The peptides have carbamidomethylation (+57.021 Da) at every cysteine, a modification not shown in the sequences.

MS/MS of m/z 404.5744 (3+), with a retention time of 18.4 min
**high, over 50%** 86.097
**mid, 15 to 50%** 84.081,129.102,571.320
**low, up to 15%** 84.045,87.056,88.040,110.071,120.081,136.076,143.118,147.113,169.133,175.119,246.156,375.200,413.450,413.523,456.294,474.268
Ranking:
1) KLQGTLPVEAR - 99%
Modifications: none
Molecular formula: C53H94N16O16
Monoisotopic mass: 1210.7034 Da
Precursor error: -1.6 ppm
Share of listed intensity explained: 65%
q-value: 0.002
Organism: Homo sapiens
Peak identities: y1 at 175.119, y2 at 246.156, y3 at 375.200, y4 at 474.268, y5 at 571.320, E-H2O immonium at 84.045, K-NH3 immonium at 84.081, L/I immonium at 86.097

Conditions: Species of origin: Homo sapiens. Conditions of this sample: material: neutrophil extracellular trap proteins (nuclease-released); treatment: PMA (phorbol 12-myristate 13-acetate); dose: 50 nM; time: 4 h stimulation; medium: RPMI 1640 with 2% human AB serum. Digested with trypsin. The instrument in this experiment was Q Exactive.